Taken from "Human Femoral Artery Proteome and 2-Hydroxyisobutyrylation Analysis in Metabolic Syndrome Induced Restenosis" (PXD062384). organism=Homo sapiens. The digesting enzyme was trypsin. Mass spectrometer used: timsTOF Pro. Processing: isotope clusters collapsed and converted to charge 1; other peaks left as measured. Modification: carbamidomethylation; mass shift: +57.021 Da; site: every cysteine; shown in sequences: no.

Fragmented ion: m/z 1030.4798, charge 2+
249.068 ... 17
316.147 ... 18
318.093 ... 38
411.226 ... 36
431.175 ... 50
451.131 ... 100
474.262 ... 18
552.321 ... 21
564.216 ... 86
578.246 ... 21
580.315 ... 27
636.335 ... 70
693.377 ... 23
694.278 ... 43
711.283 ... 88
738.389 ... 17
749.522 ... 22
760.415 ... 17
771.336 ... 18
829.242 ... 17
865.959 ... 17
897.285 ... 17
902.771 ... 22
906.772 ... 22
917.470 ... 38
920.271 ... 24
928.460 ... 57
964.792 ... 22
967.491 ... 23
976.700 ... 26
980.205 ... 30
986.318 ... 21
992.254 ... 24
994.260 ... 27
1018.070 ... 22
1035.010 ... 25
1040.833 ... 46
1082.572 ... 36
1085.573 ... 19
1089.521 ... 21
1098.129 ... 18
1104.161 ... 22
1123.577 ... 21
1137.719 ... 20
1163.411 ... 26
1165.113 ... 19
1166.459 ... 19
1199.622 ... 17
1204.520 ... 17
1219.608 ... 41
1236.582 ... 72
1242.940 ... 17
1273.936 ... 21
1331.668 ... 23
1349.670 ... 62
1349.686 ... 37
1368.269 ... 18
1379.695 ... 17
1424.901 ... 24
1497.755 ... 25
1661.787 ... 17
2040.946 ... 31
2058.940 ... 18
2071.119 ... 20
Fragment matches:
m/z 249.07: y2
m/z 451.13: y4
m/z 564.22: y5
m/z 711.28: y6
m/z 411.23: b4
m/z 636.34: b7
m/z 917.47: b10
m/z 1236.58: b13
m/z 1349.67: b14
m/z 1331.67: b14-H2O
m/z 318.09: int SDD
m/z 431.18: int LSDD
ID: IPEAPAGPPSDFGLFLSDDD 0.90
Molecular formula: C93H134N20O33 | Calculated mass: 2058.9422 Da | Precursor mass error: +1.4 ppm | Share of listed intensity explained: 36% | Backbone bonds with an ion: 8 of 19 | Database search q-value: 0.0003 | Organism: Homo sapiens | Measured neutral mass: 2058.945 Da | Order not fixed by the main ion series: I1-A4, P5-G7, P8-S10, D11-G13, S17-D18